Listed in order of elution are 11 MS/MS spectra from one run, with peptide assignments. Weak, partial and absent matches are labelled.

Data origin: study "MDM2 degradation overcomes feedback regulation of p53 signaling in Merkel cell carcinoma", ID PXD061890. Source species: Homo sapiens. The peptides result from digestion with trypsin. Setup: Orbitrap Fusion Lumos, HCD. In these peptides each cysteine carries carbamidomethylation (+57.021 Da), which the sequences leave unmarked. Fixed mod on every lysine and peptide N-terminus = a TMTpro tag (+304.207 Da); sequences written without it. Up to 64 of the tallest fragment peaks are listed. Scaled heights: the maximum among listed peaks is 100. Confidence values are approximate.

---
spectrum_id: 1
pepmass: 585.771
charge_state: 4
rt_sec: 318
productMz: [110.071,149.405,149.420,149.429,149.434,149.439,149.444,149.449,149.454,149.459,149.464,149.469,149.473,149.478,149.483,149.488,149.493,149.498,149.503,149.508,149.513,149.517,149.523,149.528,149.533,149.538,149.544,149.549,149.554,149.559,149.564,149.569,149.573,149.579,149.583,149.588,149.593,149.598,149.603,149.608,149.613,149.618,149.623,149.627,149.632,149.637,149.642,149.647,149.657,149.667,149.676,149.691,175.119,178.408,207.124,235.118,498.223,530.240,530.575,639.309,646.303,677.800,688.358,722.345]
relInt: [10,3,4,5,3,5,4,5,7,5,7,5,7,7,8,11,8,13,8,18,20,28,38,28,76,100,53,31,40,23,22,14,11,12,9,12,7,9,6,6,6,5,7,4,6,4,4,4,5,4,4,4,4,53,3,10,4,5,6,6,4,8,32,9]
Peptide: GPGGDPHHM(ox)NPHM(ox)TFSER
Posterior probability: 0.60
Other contenders: something unlisted, 0.40
Fragment matches:
mz,ion
110.07,imm(H)
175.12,y1
639.31,y5
688.36,b5
722.35,y6-CH4SO

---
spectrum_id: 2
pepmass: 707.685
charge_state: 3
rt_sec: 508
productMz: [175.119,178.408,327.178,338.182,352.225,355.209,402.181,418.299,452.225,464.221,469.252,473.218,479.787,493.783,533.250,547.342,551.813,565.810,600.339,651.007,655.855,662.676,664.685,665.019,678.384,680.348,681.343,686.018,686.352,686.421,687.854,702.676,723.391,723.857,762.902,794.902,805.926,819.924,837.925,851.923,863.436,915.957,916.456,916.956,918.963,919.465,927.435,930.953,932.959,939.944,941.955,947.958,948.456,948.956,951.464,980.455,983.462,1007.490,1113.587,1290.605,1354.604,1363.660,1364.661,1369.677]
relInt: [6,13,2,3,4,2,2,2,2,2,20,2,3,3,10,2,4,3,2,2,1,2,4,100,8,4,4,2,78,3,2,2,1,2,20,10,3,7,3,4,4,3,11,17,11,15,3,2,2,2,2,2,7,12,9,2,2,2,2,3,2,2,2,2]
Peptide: IERPGEGSPM(ox)VDNPM(ox)R
Posterior probability: 0.90
Share of listed intensity explained: 34% | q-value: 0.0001 | Organism: Homo sapiens
Fragment matches:
mz,ion
175.12,y1
352.23,b3++
355.21,y3-CH4SO
402.18,y3-NH3
418.30,b1
469.25,y4-CH4SO
493.78,b6++
533.25,y4
547.34,b2
565.81,b8++
686.35,parent-CH4SO+++
686.42,b3-NH3
687.85,b10++
794.90,b12++
851.92,b13++
927.44,y8-CH4SO
1113.59,b8-NH3
1354.60,y13-CH4SO

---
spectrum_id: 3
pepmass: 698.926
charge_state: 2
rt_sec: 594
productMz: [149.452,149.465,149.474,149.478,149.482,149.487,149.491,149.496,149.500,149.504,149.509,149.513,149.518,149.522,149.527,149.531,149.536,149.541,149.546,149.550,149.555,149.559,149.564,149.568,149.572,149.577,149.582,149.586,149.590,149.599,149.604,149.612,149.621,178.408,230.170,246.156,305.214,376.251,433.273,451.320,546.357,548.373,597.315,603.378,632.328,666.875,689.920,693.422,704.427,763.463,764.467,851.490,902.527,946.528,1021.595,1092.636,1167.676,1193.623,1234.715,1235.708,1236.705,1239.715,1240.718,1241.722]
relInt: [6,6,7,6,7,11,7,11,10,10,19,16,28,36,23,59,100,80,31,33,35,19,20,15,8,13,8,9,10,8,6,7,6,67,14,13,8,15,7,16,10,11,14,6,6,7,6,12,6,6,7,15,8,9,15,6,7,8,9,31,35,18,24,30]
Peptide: AGLGTGGQK
Posterior probability: 0.90
Share of listed intensity explained: 11% | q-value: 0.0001 | Organism: Homo sapiens
Fragment matches:
mz,ion
305.21,whole tag
376.25,b1
433.27,b2
451.32,y1
546.36,b3
603.38,b4
689.92,parent-H2O++
693.42,y4
704.43,b5
851.49,y6
946.53,b8
1021.60,y8

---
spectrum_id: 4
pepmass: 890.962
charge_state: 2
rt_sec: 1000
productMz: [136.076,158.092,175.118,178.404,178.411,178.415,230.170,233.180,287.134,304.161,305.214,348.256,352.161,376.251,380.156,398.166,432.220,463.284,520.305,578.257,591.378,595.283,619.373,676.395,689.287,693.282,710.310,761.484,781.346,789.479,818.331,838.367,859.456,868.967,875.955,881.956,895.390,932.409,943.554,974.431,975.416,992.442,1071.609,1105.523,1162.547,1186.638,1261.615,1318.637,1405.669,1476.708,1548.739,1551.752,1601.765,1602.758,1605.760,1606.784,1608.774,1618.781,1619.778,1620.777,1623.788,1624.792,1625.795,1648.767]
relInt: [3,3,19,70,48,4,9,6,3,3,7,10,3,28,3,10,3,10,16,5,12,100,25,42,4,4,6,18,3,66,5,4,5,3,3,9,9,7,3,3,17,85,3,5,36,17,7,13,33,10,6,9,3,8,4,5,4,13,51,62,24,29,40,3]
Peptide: ASGVGLPGGADYQER
Posterior probability: 0.99
Share of listed intensity explained: 59% | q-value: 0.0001 | Organism: Homo sapiens
Fragment matches:
mz,ion
136.08,imm(Y)
158.09,y1-NH3
175.12,y1
287.13,y2-NH3
304.16,y2
305.21,whole tag
348.26,a1
376.25,b1
398.17,int(PGGAD)
432.22,y3
463.28,b2
520.31,b3
578.26,y4-NH3
591.38,a4
595.28,y4
619.37,b4
676.40,b5
693.28,y5-NH3
710.31,y5
761.48,a6
781.35,y6
789.48,b6
838.37,y7
881.96,parent-H2O++
895.39,y8
943.55,b8
974.43,y9-H2O
975.42,y9-NH3
992.44,y9
1071.61,b10
1105.52,y10
1162.55,y11
1186.64,b11
1261.62,y12
1318.64,y13
1405.67,y14

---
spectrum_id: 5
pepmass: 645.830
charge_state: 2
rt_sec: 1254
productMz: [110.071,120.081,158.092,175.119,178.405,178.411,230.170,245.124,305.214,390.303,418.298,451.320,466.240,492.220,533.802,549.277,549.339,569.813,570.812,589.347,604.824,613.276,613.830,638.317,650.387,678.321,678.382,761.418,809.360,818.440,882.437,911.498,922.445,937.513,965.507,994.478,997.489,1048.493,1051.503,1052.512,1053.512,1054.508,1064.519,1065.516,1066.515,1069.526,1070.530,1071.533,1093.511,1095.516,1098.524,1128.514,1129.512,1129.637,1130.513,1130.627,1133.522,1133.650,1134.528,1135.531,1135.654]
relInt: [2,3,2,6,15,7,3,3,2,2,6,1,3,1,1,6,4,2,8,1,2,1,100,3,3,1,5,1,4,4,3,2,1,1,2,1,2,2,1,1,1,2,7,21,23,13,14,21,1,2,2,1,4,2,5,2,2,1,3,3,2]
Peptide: LMEM(ox)GFSR
Posterior probability: 0.90
Share of listed intensity explained: 47% | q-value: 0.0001
Fragment matches:
mz,ion
120.08,imm(F)
158.09,y1-NH3
175.12,y1
245.12,y2-NH3
305.21,whole tag
390.30,a1
418.30,b1
466.24,y4
549.28,y5-CH4SO
549.34,b2
613.28,y5
613.83,parent-CH4SO++
650.39,a3
678.32,y6-CH4SO
678.38,b3
761.42,b4-CH4SO
809.36,y7-CH4SO
818.44,b5-CH4SO
882.44,b5
965.51,b6-CH4SO
1098.52,b7-H2O

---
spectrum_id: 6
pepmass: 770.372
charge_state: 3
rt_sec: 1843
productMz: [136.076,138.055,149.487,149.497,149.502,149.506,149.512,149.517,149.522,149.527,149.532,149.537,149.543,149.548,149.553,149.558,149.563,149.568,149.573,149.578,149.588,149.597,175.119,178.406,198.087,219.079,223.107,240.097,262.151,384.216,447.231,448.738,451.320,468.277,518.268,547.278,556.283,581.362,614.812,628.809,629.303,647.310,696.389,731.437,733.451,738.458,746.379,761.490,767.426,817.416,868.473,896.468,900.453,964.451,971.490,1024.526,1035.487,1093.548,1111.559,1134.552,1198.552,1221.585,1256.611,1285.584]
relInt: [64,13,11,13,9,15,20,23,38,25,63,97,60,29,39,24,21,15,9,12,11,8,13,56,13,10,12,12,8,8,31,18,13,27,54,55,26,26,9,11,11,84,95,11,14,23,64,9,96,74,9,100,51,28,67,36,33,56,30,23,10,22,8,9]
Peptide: YLDAEQSYAM(ox)AVEAGQSR
Posterior probability: 0.99
Share of listed intensity explained: 57% | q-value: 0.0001 | Organism: Homo sapiens
Fragment matches:
mz,ion
136.08,imm(Y)
175.12,y1
219.08,int(AM(ox))
262.15,y2
447.23,y4
468.28,b1
518.27,y5
581.36,b2
629.30,y6-H2O
647.31,y6
696.39,b3
746.38,y7
767.43,b4
817.42,y8
868.47,a5
896.47,b5
900.45,y9-CH4SO
964.45,y9
971.49,y10-CH4SO
1024.53,b6
1035.49,y10
1093.55,b7-H2O
1111.56,b7
1134.55,y11-CH4SO
1198.55,y11
1221.59,y12-CH4SO
1256.61,b8-H2O
1285.58,y12

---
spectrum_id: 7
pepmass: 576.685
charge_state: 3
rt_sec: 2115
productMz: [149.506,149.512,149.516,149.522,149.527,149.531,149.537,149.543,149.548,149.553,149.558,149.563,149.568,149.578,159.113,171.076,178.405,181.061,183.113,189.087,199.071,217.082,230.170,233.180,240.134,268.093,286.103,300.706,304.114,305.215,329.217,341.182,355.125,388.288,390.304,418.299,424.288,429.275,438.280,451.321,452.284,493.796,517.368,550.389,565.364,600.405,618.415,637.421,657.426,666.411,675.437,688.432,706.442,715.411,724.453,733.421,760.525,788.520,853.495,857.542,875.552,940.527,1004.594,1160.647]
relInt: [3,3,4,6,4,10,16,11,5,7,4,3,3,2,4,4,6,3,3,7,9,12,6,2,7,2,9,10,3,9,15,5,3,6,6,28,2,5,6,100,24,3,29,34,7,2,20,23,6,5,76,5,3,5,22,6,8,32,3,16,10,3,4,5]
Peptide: IVTGLSESSVK
Posterior probability: 0.99
Share of listed intensity explained: 68% | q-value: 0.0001 | Organism: Homo sapiens
Fragment matches:
mz,ion
189.09,int(SE-CO)
199.07,int(SE-H2O)
217.08,int(SE)
286.10,int(SES-H2O)
304.11,int(SES)
305.22,whole tag
390.30,a1
418.30,b1
451.32,y1
517.37,b2
550.39,y2
600.41,b3-H2O
618.42,b3
637.42,y3
657.43,b4-H2O
675.44,b4
706.44,y4-H2O
724.45,y4
760.53,a5
788.52,b5
853.50,y5
857.54,b6-H2O
875.55,b6
940.53,y6
1004.59,b7
1160.65,b9-H2O

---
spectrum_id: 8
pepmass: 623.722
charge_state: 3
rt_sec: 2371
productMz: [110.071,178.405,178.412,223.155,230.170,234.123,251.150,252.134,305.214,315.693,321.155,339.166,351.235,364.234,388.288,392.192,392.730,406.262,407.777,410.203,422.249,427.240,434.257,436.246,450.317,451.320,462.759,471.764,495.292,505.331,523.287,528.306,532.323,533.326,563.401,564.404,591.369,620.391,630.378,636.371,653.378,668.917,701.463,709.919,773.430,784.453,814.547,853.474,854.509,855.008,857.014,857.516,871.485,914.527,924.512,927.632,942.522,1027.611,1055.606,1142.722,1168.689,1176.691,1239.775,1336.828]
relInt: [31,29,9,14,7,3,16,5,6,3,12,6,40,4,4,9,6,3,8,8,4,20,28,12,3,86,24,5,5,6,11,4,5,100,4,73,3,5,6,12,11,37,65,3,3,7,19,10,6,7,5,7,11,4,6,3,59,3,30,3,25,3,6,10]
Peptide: EVPPGSAIIHIK
Posterior probability: 0.99
Share of listed intensity explained: 78% | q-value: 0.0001 | Organism: Homo sapiens
Fragment matches:
mz,ion
110.07,imm(H)
223.16,int(IH-CO)
251.15,int(IH)
252.13,int(PPG)
305.21,whole tag
339.17,int(PPGS)
351.24,y3++
364.23,int(IIH)
406.26,a1
407.78,y4++
410.20,int(PPGSA)
434.26,b1
451.32,y1
505.33,a2
523.29,int(PPGSAI)
533.33,b2
564.40,y2
620.39,y9++
630.38,b3
653.38,b10++
668.92,y10++
701.46,y3
709.92,b11++
784.45,b5
814.55,y4
853.47,b6-H2O
871.49,b6
914.53,a7
924.51,b7-H2O
927.63,y5
942.52,b7
1027.61,a8
1055.61,b8
1142.72,y8
1168.69,b9
1239.78,y9
1336.83,y10

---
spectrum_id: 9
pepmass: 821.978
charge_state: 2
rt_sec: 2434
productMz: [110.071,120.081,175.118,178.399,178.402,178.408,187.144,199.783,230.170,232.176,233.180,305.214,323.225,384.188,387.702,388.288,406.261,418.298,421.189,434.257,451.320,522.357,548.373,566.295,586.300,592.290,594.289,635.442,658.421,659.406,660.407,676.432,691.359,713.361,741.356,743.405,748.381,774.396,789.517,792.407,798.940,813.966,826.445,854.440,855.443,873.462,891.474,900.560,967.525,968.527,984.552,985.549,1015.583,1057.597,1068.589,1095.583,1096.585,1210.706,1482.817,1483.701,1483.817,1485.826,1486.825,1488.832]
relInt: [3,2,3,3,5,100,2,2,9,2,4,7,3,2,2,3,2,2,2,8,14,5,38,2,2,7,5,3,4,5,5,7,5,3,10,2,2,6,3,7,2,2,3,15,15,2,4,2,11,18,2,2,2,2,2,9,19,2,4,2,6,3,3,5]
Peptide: ECFLIQPK
Posterior probability: 0.99
Share of listed intensity explained: 38% | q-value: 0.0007 | Organism: Homo sapiens
Fragment matches:
mz,ion
120.08,imm(F)
305.21,whole tag
406.26,a1
421.19,int(CFL)
434.26,b1
451.32,y1
548.37,y2
566.30,a2
594.29,b2
658.42,y3-H2O
659.41,y3-NH3
676.43,y3
713.36,a3
741.36,b3
789.52,y4
826.45,a4
854.44,b4
855.44,b4 M+1
967.53,b5
1095.58,b6

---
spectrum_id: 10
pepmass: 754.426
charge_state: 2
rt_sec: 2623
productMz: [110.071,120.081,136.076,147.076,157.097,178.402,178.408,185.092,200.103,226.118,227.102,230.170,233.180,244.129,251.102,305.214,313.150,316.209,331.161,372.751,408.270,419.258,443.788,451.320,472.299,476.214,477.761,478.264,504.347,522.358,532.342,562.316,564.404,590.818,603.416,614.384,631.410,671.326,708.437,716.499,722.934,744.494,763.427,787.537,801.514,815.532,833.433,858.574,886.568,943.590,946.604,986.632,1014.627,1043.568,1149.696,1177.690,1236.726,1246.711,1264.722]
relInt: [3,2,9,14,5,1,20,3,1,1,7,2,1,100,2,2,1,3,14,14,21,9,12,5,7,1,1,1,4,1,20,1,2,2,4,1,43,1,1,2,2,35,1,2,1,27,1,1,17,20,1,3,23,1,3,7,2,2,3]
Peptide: NLVLAAGAYSPQ
Posterior probability: 0.99
Share of listed intensity explained: 78% | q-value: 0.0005 | Organism: Homo sapiens
Fragment matches:
mz,ion
136.08,imm(Y)
147.08,y1
157.10,int(SP-CO)
185.09,int(SP)
200.10,int(AAG)
226.12,y2-H2O
227.10,y2-NH3
244.13,y2
251.10,int(YS)
305.21,whole tag
313.15,y3-H2O
331.16,y3
419.26,b1
476.21,y4-H2O
504.35,a2
532.34,b2
603.42,a3
614.38,b3-NH3
631.41,b3
716.50,a4
744.49,b4
787.54,a5
815.53,b5
858.57,a6
886.57,b6
943.59,b7
986.63,a8
1014.63,b8
1149.70,a9
1177.69,b9
1236.73,a10
1246.71,b10-H2O
1264.72,b10

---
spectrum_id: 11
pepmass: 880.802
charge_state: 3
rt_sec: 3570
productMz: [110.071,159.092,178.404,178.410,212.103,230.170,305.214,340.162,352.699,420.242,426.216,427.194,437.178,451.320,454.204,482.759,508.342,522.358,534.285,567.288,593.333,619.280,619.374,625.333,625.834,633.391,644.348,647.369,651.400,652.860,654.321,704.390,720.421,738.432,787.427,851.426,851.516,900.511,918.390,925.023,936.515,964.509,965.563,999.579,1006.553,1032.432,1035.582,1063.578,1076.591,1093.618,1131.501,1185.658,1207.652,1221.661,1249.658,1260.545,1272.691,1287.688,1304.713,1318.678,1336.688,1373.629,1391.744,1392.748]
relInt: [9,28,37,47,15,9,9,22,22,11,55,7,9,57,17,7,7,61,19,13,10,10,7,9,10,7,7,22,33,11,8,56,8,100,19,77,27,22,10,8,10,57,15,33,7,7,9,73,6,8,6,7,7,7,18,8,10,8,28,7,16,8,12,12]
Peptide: DNLGM(ox)LVWSPNQNLSEAK
Posterior probability: 0.99
Share of listed intensity explained: 77% | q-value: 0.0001 | Organism: Homo sapiens
Fragment matches:
mz,ion
159.09,imm(W)
212.10,int(PN)
305.21,whole tag
340.16,int(PNQ)
420.24,b1
427.19,int(SPNQ)
451.32,y1
454.20,int(PNQN)
522.36,y2
534.29,b2
567.29,int(PNQNL)
619.37,a3
633.39,y3-H2O
644.35,y9-NH3++
647.37,b3
651.40,y3
652.86,y9++
654.32,int(PNQNLS)
704.39,b4
720.42,y4-H2O
738.43,y4
787.43,b5-CH4SO
851.43,b5
851.52,y5
900.51,b6-CH4SO
936.52,a6
964.51,b6
965.56,y6
999.58,b7-CH4SO
1035.58,a7
1063.58,b7
1076.59,y7-NH3
1093.62,y7
1185.66,b8-CH4SO
1207.65,y8
1221.66,a8
1249.66,b8
1272.69,b9-CH4SO
1287.69,y9-NH3
1304.71,y9
1318.68,b9-H2O
1336.69,b9
1391.74,y10
1392.75,y10 M+1